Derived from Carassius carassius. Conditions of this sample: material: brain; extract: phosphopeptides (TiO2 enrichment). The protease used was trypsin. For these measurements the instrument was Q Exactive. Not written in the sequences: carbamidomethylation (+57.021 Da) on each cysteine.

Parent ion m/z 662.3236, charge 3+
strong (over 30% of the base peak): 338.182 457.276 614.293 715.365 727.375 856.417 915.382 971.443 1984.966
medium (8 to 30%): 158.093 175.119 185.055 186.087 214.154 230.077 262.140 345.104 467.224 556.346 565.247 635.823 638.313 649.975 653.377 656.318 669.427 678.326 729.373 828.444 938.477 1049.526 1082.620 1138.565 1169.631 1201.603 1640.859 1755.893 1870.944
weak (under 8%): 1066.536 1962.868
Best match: N[+0.9840]NDALKQTKDELFEYR
Posterior probability: 55%
Competing matches: NN[+0.9840]DALKQTKDELFEYR 40%
Matched peaks for the first candidate:
158.093  y1-NH3
175.119  y1
230.077  b2
338.182  y2
345.104  b3
467.224  y3
614.293  y4
656.318  prec-H2O+++
727.375  y5
856.417  y6
971.443  y7
1640.859  y13
1755.893  y14
1984.966  prec